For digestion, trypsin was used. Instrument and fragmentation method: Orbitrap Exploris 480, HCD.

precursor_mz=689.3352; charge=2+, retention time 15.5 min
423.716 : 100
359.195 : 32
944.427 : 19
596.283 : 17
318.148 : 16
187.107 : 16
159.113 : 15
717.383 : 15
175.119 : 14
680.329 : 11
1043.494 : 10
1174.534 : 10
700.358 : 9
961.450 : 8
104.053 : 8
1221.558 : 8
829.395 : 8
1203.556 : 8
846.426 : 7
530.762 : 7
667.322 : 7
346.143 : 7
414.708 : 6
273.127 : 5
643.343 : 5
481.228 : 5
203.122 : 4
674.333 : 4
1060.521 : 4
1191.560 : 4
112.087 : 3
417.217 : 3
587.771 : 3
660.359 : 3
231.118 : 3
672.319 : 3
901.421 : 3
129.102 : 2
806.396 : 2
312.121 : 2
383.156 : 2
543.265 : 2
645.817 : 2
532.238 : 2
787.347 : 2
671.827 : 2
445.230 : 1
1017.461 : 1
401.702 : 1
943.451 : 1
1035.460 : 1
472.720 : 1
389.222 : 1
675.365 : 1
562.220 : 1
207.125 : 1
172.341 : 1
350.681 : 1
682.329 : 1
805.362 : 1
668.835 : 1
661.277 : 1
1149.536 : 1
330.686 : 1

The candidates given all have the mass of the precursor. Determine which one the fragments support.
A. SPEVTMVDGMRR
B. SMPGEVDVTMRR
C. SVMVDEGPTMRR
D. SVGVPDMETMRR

Answer C: SVMVDEGPTMRR.

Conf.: firm
Ion assignments:
175.119	y1
660.359	y5
717.383	y6
359.195	y6^2
846.426	y7
423.716	y7^2
961.450	y8
481.228	y8^2
1060.521	y9
530.762	y9^2
1191.560	y10
596.283	y10^2
645.817	y11^2
187.107	b2
318.148	b3
417.217	b4
532.238	b5
1203.556	b11
445.230	y3-NH3
700.358	y6-NH3
350.681	y6-NH3^2
829.395	y7-NH3
414.708	y7-H2O^2
943.451	y8-H2O
944.427	y8-NH3
472.720	y8-NH3^2
1043.494	y9-NH3
1174.534	y10-NH3
587.771	y10-NH3^2
159.113	a2
389.222	a4
680.329	parent-H2O^2
203.122	int. VM-CO
231.118	int. VM
346.143	int. MVD
104.053	imm(M)
112.087	imm(R-NH3)